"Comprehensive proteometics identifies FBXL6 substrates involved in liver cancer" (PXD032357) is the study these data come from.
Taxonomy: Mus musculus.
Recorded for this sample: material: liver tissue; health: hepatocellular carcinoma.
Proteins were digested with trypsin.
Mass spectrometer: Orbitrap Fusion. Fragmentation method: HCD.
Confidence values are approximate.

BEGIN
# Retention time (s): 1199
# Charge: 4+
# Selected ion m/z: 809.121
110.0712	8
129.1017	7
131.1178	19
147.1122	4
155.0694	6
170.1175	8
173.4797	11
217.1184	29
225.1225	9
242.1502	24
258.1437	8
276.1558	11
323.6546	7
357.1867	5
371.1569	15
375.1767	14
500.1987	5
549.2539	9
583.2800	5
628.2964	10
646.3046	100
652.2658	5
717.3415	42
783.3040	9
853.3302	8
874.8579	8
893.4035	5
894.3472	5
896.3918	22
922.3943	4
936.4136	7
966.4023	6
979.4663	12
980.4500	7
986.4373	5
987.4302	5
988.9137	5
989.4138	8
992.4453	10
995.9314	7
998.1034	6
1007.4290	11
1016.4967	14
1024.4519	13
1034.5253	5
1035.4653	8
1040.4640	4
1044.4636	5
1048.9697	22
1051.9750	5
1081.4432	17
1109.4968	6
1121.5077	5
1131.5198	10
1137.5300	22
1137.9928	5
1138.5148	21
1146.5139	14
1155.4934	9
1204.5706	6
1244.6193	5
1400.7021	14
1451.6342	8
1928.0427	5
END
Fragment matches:
110.0712	Imm-H
129.1017	y1-18
147.1122	y1
225.1225	b2-17
242.1502	b2
258.1437	y2-18
276.1558	y2
323.6546	y6(2+)
371.1569	internal PGTD
500.1987	internal PGTDE
549.2539	y5
628.2964	y6-18
646.3046	y6
717.3415	y7
893.4035	b8
922.3943	b16-17(2+)
936.4136	y16(2+)
986.4373	b17-18(2+)
998.1034	y26(3+)
1007.4290	b9-17
1016.4967	y9
1024.4519	b9
1040.4640	y18-17(2+)
1048.9697	y18(2+)
1051.9750	b18(2+)
1109.4968	b19(2+)
1131.5198	y10
1137.5300	b10
1137.9928	b20(2+)
1244.6193	y11
Best candidate: LQNGDLDHMIPQHC[Carbamidomethyl]NSELDGK[GG]APGTDEK - 99%
Modifications: carbamidomethylation on C14 and a diglycine remnant of ubiquitin on K21
Matched intensity: 55%
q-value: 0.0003
Protein's organism: Mus musculus